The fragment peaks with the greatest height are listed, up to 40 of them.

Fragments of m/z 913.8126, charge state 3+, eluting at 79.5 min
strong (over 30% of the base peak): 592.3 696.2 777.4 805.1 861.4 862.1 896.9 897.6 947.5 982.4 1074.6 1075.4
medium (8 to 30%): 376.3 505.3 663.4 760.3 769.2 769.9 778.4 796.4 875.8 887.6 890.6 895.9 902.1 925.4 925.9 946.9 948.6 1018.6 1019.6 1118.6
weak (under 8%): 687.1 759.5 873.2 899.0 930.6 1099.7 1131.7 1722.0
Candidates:
1. [+229.1629]-IQSSLEEENMFAIAGINASEK[+229.1629]	firm, 99%
Chemical formula: C113[13C]8H197N27[15N]2O40S
Share of listed intensity explained: 73%
Bond coverage: 12 of 20
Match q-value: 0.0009
Source protein: Nuclear pore complex protein Nup107 (Nup107, Q8BH74)
Protein positions: 231-251
Taxon: Mus musculus
Order taken from the database: I1-E6, E7-M10
Peak identities: 376.3: y1, 505.3: y2, 592.3: y3, 663.4: y4, 777.4: y5, 890.6: y6, 947.5: y7, 1018.6: y8, 1131.7: y9, 887.6: b6, 696.2: b10²⁺, 769.2: b11²⁺, 805.1: b12²⁺, 1722.0: b13, 861.4: b13²⁺, 896.9: b14²⁺, 925.9: b15²⁺, 982.4: b16²⁺, 1074.6: b18²⁺, 1118.6: b19²⁺, 759.5: y5-H2O, 930.6: y7-NH3, 687.1: b10-H2O²⁺, 760.3: b11-H2O²⁺ or y5-NH3, 778.4: y5 M+1, 948.6: y7 M+1, 1019.6: y8 M+1

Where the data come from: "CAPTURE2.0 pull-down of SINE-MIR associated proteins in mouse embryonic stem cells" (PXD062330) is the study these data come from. Sample source (organism): Mus musculus. Sample conditions: strain: embryonic stem cells; material: cells; extract: CAPTURE2.0 biotin pull-down (biotinylated dCas9 with MIR-targeting sgRNAs). Protein digestion was performed with trypsin. Recorded with CID fragmentation (instrument: Orbitrap Eclipse). The fragment scans are low resolution (about ±0.5 m/z).